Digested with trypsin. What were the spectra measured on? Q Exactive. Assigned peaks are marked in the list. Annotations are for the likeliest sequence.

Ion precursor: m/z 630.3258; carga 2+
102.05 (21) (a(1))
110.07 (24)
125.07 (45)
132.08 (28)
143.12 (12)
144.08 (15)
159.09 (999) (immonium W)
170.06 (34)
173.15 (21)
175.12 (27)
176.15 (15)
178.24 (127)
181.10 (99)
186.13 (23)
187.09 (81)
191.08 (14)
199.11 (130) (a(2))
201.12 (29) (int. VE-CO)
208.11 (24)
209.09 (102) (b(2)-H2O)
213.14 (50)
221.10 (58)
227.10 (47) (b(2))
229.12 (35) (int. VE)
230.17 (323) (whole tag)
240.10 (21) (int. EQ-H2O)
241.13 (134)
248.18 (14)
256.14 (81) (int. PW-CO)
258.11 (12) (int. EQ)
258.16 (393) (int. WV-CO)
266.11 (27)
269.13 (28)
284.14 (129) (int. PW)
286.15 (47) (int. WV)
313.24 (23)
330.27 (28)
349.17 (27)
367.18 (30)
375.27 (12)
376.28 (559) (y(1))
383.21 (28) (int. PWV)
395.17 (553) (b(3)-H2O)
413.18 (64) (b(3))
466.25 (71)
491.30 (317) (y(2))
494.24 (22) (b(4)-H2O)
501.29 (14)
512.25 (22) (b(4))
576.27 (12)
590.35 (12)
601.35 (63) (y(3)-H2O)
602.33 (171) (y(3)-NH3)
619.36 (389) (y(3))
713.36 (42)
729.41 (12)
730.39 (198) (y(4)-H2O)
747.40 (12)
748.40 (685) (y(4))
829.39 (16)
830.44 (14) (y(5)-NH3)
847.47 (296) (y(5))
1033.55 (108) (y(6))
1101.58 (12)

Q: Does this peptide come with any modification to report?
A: Yes, the following: a TMT 6/10/11-plex tag on K8.

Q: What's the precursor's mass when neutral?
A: The m/z less the proton mass (1.00728), all multiplied by 2, is 1258.637 Da.

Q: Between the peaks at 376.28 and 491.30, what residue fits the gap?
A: A gap of 115.02 fits aspartate (D), residue mass 115.03.

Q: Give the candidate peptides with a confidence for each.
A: {"EPWVEQDK[TMT6plex]": "99%"}

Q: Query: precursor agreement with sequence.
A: The calculated m/z comes out at 630.3271, for an error of -2.1 ppm.